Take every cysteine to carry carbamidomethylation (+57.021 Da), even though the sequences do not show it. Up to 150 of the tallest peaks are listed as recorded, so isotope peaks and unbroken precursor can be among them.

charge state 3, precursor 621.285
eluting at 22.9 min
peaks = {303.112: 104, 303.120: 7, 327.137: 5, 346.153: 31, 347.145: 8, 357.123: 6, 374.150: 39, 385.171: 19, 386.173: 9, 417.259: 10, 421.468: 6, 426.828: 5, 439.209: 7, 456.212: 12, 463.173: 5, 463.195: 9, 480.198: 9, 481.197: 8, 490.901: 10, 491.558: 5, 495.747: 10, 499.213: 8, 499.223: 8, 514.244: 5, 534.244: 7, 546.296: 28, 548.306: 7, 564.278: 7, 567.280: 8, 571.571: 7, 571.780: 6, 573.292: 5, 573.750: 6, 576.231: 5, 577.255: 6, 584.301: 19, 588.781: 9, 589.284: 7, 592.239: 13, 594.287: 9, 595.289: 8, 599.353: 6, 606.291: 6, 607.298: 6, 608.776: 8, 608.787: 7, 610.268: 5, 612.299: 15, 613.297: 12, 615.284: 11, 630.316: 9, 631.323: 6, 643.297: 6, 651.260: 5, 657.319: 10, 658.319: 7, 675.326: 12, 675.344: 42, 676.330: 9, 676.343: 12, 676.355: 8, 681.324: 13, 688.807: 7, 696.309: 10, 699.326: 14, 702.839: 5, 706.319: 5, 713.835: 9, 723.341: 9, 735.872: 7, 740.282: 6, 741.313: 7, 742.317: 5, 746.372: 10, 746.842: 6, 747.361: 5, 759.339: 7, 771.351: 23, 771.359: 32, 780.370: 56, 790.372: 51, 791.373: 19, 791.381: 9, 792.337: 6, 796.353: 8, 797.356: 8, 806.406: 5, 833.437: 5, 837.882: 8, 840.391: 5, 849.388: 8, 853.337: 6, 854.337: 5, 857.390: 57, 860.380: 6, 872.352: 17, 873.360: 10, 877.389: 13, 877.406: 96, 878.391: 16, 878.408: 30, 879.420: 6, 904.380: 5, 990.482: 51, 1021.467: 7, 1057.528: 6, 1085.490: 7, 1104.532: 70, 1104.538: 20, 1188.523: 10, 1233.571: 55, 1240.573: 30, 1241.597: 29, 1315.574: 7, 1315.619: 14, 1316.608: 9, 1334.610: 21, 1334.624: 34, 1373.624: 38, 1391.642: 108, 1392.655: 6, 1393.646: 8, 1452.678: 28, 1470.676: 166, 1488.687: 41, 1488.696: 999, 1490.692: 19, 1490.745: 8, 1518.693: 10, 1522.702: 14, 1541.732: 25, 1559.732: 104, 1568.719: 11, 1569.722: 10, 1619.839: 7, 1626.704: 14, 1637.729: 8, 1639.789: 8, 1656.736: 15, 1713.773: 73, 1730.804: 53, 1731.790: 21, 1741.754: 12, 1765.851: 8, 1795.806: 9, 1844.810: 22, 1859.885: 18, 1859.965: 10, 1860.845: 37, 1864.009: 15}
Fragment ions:
y(3)	417.259
y(4)	546.296
y(5)	675.344
y(6)	790.372
y(7)	877.406
y(7)(2+)	439.209
y(8)	990.482
y(8)(2+)	495.747
y(9)	1104.532
y(10)	1233.571
y(11)	1334.624
y(12)	1391.642
y(13)	1488.696
y(14)	1559.732
y(14)(2+)	780.370
y(16)	1730.804
b(3)	303.112
b(4)	374.150
b(9)	872.352
y(7)-NH3	860.380
y(10)-NH3(2+)	608.776
y(12)-H2O	1373.624
y(13)-H2O	1470.676
y(14)-H2O	1541.732
y(14)-H2O(2+)	771.359
y(15)-NH3	1656.736
y(16)-NH3	1713.773
y(16)-NH3(2+)	857.390
b(4)-NH3	357.123
a(4)	346.153
precursor-H2O(3+)	615.284
internal PGTE	385.171
internal PGTEN	499.213
internal PGTENL	612.299
internal PGTE iso1	386.173
internal PGTENL iso1	613.297
y(5) iso1	676.343
y(6) iso1	791.373
y(6) iso1	791.381
b(9) iso1	873.360
y(7) iso1	878.408
y(12) iso1	1392.655
Assignment: MGNAPGTENLSDEEKNR
Est. probability: 99%
Elemental formula: C73H120N24O31S; Observed mass: 1860.833 Da

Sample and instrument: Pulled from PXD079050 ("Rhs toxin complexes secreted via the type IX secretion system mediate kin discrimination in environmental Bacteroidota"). The material is from Chryseobacterium nematophagum. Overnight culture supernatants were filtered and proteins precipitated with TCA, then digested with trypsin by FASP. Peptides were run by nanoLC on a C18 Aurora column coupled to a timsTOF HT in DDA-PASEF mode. Conditions of this sample: material: culture supernatant (secreted proteins); time: overnight culture; extract: TCA precipitation. The protein sample was treated with trypsin for digestion. For these measurements the instrument was timsTOF HT.